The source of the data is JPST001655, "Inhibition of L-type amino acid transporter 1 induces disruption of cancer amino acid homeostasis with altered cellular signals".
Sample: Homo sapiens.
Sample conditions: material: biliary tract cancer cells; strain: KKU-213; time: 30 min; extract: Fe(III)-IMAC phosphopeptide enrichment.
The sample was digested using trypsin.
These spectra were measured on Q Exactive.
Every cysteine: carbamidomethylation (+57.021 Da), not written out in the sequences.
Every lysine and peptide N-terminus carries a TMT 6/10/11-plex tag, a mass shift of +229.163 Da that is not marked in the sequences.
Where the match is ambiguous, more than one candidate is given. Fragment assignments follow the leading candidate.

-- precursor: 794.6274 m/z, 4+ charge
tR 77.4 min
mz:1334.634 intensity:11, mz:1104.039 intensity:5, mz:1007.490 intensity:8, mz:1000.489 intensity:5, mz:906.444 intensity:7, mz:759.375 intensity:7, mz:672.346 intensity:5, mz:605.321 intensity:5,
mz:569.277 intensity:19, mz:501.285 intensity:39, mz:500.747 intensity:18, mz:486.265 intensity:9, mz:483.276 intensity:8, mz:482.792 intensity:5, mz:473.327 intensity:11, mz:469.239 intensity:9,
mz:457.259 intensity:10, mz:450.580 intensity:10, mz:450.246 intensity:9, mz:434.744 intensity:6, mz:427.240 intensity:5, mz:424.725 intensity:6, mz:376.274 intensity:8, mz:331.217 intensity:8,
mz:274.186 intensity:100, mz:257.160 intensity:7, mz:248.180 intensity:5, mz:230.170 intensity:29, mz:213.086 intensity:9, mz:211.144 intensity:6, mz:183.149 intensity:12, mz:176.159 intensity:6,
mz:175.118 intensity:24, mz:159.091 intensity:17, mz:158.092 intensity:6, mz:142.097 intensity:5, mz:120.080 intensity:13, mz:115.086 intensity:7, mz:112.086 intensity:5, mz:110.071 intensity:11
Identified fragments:
y1+: 175.118
y2+: 274.186
y4+: 486.265
y5+: 672.346
y6+: 759.375
y7+: 906.444
y8+: 1007.490
y11+: 1334.634
b1+: 331.217
y1-NH3+: 158.092
y2-NH3+: 257.160
y4-NH3+: 469.239
b3-H3PO4+: 501.285
b7-H3PO4++: 434.744
b8-H3PO4++: 483.276
int. PL-CO: 183.149
int. PL: 211.144
int. PD: 213.086
imm. R-NH3: 112.086
imm. F: 120.080
imm. W: 159.091
intact tag: 230.170
Top hit: TTS[Phospho]PGGRPSARSPLS[Phospho]PTETFSWPDVR (low) or TTS[Phospho]PGGRPSARS[Phospho]PLSPTETFSWPDVR (very low) or TT[Phospho]SPGGRPSARSPLS[Phospho]PTETFSWPDVR (very low) or TTS[Phospho]PGGRPS[Phospho]ARSPLSPTETFSWPDVR (very low)
Precursor neutral mass: 3174.480 Da